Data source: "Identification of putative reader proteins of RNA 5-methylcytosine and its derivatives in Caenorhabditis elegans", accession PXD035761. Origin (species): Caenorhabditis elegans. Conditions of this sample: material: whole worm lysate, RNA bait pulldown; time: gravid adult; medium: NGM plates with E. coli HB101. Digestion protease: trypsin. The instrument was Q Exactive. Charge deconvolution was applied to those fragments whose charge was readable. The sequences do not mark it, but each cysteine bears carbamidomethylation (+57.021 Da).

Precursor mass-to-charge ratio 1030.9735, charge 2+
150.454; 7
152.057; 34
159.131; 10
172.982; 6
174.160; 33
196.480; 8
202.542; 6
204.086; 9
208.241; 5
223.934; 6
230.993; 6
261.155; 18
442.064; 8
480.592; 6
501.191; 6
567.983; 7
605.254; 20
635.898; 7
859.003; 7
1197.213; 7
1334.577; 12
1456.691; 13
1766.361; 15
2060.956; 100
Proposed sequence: NAEDALLDITREDGGDDNK [low, 60%]
Observed mass: 2059.932 Da
Peak identities: 605.254 is y6 | 261.155 is y2 | 1456.691 is b13 | 1334.577 is y12 | 501.191 is b5